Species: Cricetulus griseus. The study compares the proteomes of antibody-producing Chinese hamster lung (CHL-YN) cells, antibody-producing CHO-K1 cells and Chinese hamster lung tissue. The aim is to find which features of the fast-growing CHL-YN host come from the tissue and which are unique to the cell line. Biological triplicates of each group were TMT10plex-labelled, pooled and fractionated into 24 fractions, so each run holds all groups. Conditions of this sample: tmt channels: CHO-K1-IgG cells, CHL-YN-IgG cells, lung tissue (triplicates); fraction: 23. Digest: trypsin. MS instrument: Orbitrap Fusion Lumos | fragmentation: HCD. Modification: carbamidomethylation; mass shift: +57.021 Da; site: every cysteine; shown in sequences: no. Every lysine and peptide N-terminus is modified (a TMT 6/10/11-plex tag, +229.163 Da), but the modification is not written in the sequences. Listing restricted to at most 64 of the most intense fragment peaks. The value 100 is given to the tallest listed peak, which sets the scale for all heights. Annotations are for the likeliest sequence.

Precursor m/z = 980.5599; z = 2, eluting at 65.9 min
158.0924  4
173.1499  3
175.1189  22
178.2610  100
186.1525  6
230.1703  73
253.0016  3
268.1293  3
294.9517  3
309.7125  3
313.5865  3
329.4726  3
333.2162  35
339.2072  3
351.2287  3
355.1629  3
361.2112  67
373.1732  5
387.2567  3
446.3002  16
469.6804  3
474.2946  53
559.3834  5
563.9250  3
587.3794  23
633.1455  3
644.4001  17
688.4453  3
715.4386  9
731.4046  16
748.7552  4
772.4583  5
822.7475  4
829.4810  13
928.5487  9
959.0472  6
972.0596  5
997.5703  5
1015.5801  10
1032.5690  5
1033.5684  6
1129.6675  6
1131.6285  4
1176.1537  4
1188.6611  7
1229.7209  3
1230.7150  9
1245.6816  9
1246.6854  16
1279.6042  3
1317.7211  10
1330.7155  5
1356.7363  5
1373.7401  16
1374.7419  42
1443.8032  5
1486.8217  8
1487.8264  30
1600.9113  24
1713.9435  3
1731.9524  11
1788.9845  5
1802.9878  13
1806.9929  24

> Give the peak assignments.
  175.12 y1 +R
  731.40 y7
  1032.57 y10 +SLT
  1131.63 y11 +V
  1188.66 y12 +G
  1245.68 y13 +G
  1373.74 y15 +GA
  1486.82 y16 +L
  361.21 b1 +M
  474.29 b2 +L
  587.38 b3 +L
  644.40 b4 +G
  715.44 b5 +A
  772.46 b6 +G
  829.48 b7 +G
  928.55 b8 +V
  1015.58 b9 +S
  1229.72 b11 +LT
  158.09 y1-NH3
  997.57 b9-H2O
  333.22 a1
  446.30 a2
  559.38 a3
  373.17 int PSTS
  230.17 whole tag
  1033.57 y10 isotope

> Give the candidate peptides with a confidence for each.
1. MLLGAGGVSLTPSTSLAR: near certain